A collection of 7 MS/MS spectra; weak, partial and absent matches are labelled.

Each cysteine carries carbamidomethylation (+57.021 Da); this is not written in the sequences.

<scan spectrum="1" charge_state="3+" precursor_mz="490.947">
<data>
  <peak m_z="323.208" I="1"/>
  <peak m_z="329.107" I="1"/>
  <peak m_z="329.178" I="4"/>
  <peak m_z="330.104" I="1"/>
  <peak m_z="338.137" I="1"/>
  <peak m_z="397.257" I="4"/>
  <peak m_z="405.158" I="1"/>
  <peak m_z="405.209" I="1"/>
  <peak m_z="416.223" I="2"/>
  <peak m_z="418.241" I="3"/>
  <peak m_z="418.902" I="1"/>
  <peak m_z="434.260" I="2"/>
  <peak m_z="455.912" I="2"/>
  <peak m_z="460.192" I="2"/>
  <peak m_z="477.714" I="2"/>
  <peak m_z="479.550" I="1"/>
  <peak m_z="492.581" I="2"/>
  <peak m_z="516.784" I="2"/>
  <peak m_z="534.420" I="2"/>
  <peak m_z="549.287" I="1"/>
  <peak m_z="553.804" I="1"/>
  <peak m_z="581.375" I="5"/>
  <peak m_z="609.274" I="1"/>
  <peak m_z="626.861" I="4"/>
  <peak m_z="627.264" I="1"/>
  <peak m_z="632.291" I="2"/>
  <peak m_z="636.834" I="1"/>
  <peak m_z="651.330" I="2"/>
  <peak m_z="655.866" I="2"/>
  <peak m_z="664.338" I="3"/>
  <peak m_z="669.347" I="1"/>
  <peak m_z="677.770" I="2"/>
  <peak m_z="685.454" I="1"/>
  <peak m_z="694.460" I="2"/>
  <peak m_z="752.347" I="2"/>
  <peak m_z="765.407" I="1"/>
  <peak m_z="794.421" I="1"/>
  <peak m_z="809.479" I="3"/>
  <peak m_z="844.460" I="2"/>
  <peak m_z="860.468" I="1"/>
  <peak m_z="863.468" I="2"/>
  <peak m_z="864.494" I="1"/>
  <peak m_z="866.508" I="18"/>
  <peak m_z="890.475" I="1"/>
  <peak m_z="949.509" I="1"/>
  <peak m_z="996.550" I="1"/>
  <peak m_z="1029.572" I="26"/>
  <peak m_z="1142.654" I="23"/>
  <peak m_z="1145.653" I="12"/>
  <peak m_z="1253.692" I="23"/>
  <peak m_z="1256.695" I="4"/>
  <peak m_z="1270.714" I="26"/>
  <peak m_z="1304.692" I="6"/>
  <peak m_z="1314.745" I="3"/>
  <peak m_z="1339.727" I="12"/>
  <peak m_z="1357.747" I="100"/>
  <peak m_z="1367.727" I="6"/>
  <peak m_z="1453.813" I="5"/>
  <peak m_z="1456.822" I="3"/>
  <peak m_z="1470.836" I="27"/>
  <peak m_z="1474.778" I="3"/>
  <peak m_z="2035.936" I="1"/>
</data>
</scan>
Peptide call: ISQLYGDLK[+56.0262]HLK, probability 90%
From protein: Succinate dehydrogenase [ubiquinone] flavoprotein subunit, mitochondrial (Sdha, Q8K2B3)
Annotation: 329.178 = b(3), 397.257 = y(3), 581.375 = y(4), 626.861 = y(10)-H2O++, 694.460 = y(5), 866.508 = y(7), 1029.572 = y(8), 1142.654 = y(9), 1253.692 = y(10)-NH3, 1270.714 = y(10), 1339.727 = y(11)-H2O, 1357.747 = y(11), 1470.836 = parent

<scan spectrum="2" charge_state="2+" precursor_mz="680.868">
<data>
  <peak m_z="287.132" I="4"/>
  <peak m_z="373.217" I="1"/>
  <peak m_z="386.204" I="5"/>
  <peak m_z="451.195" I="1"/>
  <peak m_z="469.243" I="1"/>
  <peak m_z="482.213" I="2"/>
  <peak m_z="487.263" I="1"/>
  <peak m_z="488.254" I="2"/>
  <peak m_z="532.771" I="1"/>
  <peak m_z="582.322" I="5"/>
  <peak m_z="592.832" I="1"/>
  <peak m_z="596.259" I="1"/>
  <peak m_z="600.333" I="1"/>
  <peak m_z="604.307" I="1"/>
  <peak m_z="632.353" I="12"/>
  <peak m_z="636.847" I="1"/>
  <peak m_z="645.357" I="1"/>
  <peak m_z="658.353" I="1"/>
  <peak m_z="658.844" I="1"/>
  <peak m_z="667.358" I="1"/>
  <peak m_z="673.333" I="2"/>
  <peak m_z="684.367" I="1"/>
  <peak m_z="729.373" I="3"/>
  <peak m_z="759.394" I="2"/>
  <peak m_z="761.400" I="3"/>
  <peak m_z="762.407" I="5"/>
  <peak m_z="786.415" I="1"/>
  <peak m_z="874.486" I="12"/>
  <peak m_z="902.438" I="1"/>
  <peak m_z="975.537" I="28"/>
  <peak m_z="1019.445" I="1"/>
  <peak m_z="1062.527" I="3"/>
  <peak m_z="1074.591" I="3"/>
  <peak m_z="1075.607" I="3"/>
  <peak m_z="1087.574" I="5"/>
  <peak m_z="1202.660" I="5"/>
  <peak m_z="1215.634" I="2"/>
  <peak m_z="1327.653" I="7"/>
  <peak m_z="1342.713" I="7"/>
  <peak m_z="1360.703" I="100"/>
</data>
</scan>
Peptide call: ASQVTLEGDK[+86.0368]VK, probability 85%; else ASQVTLEGDKVK[+86.0368], probability 5%
Annotation, assuming the first: 287.132 = b(3), 386.204 = b(4), 469.243 = b(5)-H2O, 582.322 = b(6)-H2O, 592.832 = y(10)-H2O++, 600.333 = b(6), 632.353 = y(5), 636.847 = y(11)-NH3++, 645.357 = y(11)++, 729.373 = b(7), 761.400 = y(6), 874.486 = y(7), 975.537 = y(8), 1074.591 = y(9), 1202.660 = y(10)

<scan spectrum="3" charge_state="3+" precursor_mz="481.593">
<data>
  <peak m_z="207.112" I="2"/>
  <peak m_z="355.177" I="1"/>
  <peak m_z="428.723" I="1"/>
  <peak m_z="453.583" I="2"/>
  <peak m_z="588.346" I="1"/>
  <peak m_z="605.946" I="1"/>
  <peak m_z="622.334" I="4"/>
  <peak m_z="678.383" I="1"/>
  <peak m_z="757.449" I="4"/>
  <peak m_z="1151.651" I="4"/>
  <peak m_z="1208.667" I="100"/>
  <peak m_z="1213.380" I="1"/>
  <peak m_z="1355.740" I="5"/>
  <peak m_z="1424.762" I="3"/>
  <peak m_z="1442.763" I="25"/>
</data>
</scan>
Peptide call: SFGGVTHGLPEK[+86.0368]K, probability 35%
Annotation: 207.112 = a(2), 428.723 = b(9)++, 678.383 = y(12)++, 757.449 = y(6), 1151.651 = y(10), 1208.667 = y(11), 1355.740 = y(12)

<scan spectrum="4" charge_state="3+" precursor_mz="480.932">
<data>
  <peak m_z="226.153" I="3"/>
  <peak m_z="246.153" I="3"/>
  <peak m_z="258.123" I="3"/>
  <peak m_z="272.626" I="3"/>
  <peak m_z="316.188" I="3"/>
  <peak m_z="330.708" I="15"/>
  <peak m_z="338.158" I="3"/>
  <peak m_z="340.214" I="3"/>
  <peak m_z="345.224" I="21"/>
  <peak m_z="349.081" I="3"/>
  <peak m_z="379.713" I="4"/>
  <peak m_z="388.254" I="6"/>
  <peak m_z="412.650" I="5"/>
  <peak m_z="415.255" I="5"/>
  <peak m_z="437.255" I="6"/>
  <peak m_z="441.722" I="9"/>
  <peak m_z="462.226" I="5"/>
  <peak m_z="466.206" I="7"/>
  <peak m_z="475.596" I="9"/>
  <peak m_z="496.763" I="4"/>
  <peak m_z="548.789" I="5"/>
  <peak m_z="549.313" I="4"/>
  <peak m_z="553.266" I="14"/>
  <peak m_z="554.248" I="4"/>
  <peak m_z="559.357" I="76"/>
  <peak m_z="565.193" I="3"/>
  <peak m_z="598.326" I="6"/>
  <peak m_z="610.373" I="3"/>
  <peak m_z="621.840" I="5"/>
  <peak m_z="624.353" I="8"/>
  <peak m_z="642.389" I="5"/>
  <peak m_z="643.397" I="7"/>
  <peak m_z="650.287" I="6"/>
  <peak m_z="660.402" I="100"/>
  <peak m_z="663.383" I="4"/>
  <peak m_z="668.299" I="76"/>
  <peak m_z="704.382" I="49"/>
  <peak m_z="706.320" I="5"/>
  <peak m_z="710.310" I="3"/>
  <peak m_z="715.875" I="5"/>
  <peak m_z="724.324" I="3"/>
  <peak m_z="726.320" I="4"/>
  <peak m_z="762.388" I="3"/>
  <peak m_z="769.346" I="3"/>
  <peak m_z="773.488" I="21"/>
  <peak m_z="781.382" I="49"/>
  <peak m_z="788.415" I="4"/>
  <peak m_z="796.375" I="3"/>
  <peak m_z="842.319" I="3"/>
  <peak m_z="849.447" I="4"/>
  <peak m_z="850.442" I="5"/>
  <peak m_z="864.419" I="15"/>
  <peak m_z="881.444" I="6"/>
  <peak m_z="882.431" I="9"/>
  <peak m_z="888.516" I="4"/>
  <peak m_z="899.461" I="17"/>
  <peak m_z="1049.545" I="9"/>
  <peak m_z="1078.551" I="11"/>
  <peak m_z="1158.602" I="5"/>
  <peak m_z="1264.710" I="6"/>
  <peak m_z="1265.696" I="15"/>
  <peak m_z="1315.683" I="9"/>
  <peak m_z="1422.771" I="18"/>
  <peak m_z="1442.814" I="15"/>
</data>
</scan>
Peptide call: ASHSAVDITK[+86.0368]VAR, probability 90%
From protein: Gephyrin (Gphn, Q8BUV3)
Annotation: 246.153 = y(2), 316.188 = internal TK[+86.0368], 330.708 = y(5)++, 345.224 = y(3), 415.255 = internal TK[+86.0368]V, 441.722 = b(9)++, 548.789 = b(10)++, 553.266 = b(6), 559.357 = y(4), 598.326 = b(11)++, 642.389 = y(5)-H2O, 650.287 = b(7)-H2O, 660.402 = y(5), 668.299 = b(7), 773.488 = y(6), 781.382 = b(8), 864.419 = b(9)-H2O, 882.431 = b(9), 888.516 = y(7), 1078.551 = b(10)-H2O, 1264.710 = y(11)-H2O, 1265.696 = y(11)-NH3

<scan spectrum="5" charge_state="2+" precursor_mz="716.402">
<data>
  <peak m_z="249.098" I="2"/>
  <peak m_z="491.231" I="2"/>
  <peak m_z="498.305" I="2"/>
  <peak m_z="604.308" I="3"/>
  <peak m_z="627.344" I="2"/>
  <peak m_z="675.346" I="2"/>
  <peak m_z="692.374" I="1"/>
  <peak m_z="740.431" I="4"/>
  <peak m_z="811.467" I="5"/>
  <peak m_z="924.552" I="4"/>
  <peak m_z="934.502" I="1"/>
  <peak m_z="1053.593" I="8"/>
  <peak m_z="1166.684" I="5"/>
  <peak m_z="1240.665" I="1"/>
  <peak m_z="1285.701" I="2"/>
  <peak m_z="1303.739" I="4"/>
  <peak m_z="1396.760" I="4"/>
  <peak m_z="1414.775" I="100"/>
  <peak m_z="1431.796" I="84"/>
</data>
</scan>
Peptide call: QHIELALEK[+86.0368]HK, probability 90%
From protein: MICOS complex subunit Mic60 (Immt, Q8CAQ8)
Annotation: 249.098 = b(2)-NH3, 498.305 = y(3), 604.308 = b(5)-NH3, 627.344 = y(4), 675.346 = b(6)-NH3, 692.374 = b(6), 740.431 = y(5), 811.467 = y(6), 924.552 = y(7), 934.502 = b(8), 1053.593 = y(8), 1166.684 = y(9), 1285.701 = b(10), 1303.739 = y(10), 1431.796 = parent

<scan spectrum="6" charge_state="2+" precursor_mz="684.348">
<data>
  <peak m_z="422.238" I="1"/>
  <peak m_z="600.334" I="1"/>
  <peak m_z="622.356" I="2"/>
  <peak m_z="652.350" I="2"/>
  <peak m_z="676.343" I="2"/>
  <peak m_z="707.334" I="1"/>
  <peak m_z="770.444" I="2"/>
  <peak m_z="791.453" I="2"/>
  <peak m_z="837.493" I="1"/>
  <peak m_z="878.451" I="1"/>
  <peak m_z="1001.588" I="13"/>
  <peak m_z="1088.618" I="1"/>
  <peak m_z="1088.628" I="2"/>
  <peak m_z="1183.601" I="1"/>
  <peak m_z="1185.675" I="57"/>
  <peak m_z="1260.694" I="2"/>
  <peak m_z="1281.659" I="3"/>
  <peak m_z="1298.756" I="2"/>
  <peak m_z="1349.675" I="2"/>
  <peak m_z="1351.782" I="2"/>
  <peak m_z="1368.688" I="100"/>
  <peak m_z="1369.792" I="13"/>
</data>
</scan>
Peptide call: SPAEM[+15.9949]K[+86.0368]SIFQK, probability 40%
Annotation: 422.238 = y(3), 622.356 = y(5), 652.350 = parent-CH4SO++, 1183.601 = y(9)

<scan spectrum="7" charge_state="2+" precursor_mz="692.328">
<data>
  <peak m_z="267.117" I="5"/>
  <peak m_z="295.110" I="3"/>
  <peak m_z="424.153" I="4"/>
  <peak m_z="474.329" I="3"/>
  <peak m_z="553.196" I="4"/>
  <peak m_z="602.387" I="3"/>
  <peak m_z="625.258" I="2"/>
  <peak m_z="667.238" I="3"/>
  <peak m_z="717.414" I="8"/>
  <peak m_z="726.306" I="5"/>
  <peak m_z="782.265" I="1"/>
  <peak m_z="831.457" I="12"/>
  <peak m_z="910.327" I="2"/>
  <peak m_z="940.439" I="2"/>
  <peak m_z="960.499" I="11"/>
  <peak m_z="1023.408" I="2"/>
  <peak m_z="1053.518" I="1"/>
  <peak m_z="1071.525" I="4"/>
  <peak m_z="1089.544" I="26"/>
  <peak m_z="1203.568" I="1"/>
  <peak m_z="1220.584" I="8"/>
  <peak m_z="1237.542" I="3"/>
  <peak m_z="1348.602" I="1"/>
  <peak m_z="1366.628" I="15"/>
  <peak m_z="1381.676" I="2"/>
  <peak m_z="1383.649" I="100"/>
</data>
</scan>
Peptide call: YMEENDQLK[+86.0368]K, probability 90%
From protein: B-cell receptor-associated protein 31 (Bcap31, Q61335)
Annotation: 267.117 = a(2), 295.110 = b(2), 424.153 = b(3), 474.329 = y(3), 553.196 = b(4), 602.387 = y(4), 667.238 = b(5), 717.414 = y(5), 782.265 = b(6), 831.457 = y(6), 910.327 = b(7), 960.499 = y(7), 1023.408 = b(8), 1071.525 = y(8)-H2O, 1089.544 = y(8), 1220.584 = y(9), 1237.542 = b(9), 1383.649 = parent

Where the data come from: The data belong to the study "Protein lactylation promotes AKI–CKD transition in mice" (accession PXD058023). This sample is of Mus musculus origin. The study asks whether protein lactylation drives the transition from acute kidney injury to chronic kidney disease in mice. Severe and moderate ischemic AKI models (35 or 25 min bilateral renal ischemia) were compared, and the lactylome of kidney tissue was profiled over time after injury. For digestion, trypsin was used. The spectra were recorded on timsTOF Pro. Charge deconvolution was applied to those fragments whose charge was readable.